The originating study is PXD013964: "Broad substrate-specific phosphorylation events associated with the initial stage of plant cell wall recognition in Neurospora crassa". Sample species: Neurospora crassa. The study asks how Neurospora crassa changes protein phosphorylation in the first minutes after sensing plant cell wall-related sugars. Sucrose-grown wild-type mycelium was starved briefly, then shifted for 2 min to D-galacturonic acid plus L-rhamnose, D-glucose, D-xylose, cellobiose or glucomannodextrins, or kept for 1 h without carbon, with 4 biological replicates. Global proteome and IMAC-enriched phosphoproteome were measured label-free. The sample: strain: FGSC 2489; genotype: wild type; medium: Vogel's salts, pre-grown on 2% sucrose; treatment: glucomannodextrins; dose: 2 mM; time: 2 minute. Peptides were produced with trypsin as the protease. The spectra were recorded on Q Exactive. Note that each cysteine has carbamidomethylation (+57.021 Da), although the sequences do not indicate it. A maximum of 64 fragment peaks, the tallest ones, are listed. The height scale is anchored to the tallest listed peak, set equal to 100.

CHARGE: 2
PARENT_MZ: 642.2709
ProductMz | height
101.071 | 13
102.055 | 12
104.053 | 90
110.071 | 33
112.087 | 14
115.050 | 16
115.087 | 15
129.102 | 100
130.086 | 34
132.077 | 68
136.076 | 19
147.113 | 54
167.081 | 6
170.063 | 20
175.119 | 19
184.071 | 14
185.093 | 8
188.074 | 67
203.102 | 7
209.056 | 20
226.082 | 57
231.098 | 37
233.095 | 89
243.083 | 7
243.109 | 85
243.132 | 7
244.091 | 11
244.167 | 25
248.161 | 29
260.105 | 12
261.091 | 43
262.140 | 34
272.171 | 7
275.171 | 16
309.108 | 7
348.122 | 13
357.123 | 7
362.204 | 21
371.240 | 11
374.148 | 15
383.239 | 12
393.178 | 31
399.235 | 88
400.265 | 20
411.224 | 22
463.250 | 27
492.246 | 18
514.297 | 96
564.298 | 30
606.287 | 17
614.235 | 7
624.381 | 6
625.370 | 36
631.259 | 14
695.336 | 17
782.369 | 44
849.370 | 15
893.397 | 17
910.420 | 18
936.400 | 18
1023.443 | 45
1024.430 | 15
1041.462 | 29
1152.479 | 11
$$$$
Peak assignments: y1+ at 147.113, y2+ at 262.140, y3+ at 393.178, y4+ at 492.246, y5+ at 606.287, y7+ at 849.370, y8+ at 936.400, y9+ at 1023.443, y10+ at 1152.479, b2+ at 261.091, b3+ at 348.122, y1-H2O+ at 129.102, y1-NH3+ at 130.086, b2-H2O+ at 243.083, a2+ at 233.095, immonium E at 102.055, immonium M at 104.053
Candidates, best first: {"MESSNENVMDK": "90%"}
Modified residues: none | Calculated monoisotopic mass: 1282.5170 Da | Error: +8.0 ppm | Explained intensity: 35% | Bonds covered: 9 of 10 | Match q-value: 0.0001 | From protein: Isoleucine--tRNA ligase, cytoplasmic (NCU03575, Q1K4T0) | Protein positions: 682-692 | Observed mass: 1282.527 Da | Residues whose order the peaks leave open: N5-E6